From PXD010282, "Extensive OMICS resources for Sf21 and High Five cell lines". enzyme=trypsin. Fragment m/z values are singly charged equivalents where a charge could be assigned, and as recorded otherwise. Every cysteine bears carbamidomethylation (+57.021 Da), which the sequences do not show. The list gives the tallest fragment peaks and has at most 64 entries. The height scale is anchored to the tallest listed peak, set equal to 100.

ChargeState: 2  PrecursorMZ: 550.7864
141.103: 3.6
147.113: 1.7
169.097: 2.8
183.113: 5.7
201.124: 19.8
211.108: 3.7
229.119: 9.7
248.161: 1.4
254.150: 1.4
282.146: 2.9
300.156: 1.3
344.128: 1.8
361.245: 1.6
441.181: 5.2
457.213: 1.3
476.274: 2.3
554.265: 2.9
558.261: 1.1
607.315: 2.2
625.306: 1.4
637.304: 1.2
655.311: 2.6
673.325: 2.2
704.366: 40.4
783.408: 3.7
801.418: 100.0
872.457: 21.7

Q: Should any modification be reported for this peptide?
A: No modifications to list.

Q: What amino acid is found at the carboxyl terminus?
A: Lysine, i.e. K.

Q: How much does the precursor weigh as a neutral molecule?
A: The value is 1099.558 Da, the product of (m/z − 1.00728) and 2.

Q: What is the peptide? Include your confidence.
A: EVAPPMDLTK
Estimated confidence: 99%

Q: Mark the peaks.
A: 141.103 int. AP-CO; 147.113 y1; 169.097 int. AP; 201.124 a2; 211.108 b2-H2O; 229.119 b2; 248.161 y2; 282.146 b3-H2O; 300.156 b3; 344.128 int. PMD; 361.245 y3; 441.181 int. PPMD; 457.213 int. PMDL; 476.274 y4; 554.265 int. PPMDL; 558.261 int. PMDLT; 607.315 y5; 625.306 b6; 655.311 int. PPMDLT; 704.366 y6; 783.408 y7-H2O; 801.418 y7; 872.457 y8

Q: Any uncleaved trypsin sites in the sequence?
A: No missed sites.